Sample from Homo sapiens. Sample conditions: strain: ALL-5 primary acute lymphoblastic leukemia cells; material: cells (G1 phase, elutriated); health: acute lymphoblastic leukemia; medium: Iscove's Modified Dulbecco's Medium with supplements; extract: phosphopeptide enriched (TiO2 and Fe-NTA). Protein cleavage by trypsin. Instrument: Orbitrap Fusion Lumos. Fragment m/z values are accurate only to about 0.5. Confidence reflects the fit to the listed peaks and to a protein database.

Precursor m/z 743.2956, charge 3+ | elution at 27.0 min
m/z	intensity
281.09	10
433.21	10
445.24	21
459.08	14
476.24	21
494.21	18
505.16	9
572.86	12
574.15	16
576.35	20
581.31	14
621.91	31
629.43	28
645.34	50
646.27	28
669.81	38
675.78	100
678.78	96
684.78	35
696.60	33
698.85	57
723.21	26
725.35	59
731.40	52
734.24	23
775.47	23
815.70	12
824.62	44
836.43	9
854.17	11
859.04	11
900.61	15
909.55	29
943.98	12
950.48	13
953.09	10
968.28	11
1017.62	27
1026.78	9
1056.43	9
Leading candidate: [TMT6plex]-SGAMS[Phospho]PM[Oxidation]SWNSDASTSEAS
Conf.: 65%
Other possibilities: [TMT6plex]-SGAMSPM[Oxidation]S[Phospho]WNSDASTSEAS [15%]; [TMT6plex]-SGAMSPM[Oxidation]SWNS[Phospho]DASTSEAS [5%]
Localization is not certain.
Organism: Homo sapiens | Measured neutral mass: 2226.865 Da
Matched peaks (best match):
445.24  b3
476.24  y5-H2O
494.21  y5
576.35  b4
581.31  y6
621.91  b9-H2O++
645.34  b5-H3PO4
646.27  b5-H3PO4 M+1
678.78  b10-H2O++
725.35  b5-H2O
731.40  b11++
775.47  b13-H3PO4++
824.62  b13++
854.17  y9
859.04  b14-H2O++
909.55  b15-H2O++
953.09  b16-H2O++
968.28  y10
1017.62  b17-H2O++
1026.78  b17++
1056.43  b8-H2O